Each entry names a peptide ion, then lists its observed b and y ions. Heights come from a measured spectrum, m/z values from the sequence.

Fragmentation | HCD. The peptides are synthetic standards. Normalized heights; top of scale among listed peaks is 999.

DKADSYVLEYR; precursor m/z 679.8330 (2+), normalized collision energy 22
1115.537 (999) (y9) | 622.320 (739) (y10^2+) | 244.129 (679) (b2) | 338.182 (659) (y2) | 679.377 (639) (y5)
1044.500 (529) (y8) | 430.193 (480) (b4) | 929.473 (400) (y7) | 580.309 (380) (y4) | 315.166 (360) (b3)
842.441 (240) (y6) | 1021.484 (240) (b9) | 467.225 (220) (y3) | 779.357 (170) (b7) | 517.225 (120) (b5)
892.441 (110) (b8) | 175.119 (100) (y1) | 1184.547 (40) (b10)

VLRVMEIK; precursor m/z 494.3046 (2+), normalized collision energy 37
728.412 (999) (b6) | 147.113 (350) (y1) | 599.370 (180) (b5) | 260.197 (170) (y2) | 369.261 (100) (b3)
841.496 (70) (b7) | 468.329 (50) (b4) | 213.160 (30) (b2) | 888.534 (30) (y7) | 775.449 (20) (y6)
364.710 (10) (b6^2+) | 619.348 (10) (y5)

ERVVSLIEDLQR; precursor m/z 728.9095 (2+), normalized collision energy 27
664.388 (999) (y11^2+) | 416.262 (879) (y3) | 1041.557 (709) (b9) | 175.119 (210) (y1) | 1171.668 (180) (y10)
531.289 (160) (y4) | 973.531 (150) (y8) | 1282.700 (150) (b11) | 926.531 (140) (b8) | 286.151 (130) (b2)
1072.600 (110) (y9) | 773.415 (100) (y6) | 1154.642 (100) (b10) | 797.488 (90) (b7) | 684.404 (60) (b6)
660.331 (50) (y5) | 303.178 (40) (y2) | 484.288 (40) (b4)

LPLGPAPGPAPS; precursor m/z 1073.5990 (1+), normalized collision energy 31
525.267 (999) (y6) | 549.340 (130) (b6) | 371.193 (100) (y4) | 693.357 (60) (y8) | 750.378 (60) (y9)
428.214 (50) (y5) | 703.414 (50) (b8) | 596.304 (40) (y7) | 211.144 (30) (b2) | 381.250 (30) (b4)
960.515 (20) (y11)

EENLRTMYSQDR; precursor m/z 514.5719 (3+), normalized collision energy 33
505.237 (999) (y4) | 642.321 (909) (b5) | 668.300 (869) (y5) | 528.748 (490) (y8^2+) | 175.119 (400) (y1)
585.290 (310) (y9^2+) | 418.204 (220) (y3) | 706.833 (220) (y11^2+) | 900.388 (150) (y7) | 799.340 (120) (y6)
290.146 (110) (y2) | 743.368 (50) (b6) | 874.409 (50) (b7) | 259.092 (40) (b2) | 334.654 (40) (y5^2+)
253.122 (30) (y4^2+)

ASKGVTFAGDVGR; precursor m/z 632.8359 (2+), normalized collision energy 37
978.500 (999) (y10) | 822.410 (959) (y8) | 331.209 (659) (y3) | 721.363 (370) (y7) | 921.479 (260) (y9)
574.294 (250) (y6) | 344.193 (200) (b4) | 503.257 (160) (y5) | 553.801 (150) (y11^2+) | 175.119 (120) (y1)
443.261 (70) (b5) | 232.140 (50) (y2) | 287.171 (50) (b3) | 1106.595 (50) (y11) | 159.076 (40) (b2)
934.463 (40) (b10) | 446.236 (30) (y4) | 597.317 (30) (y12^2+) | 544.309 (20) (b6)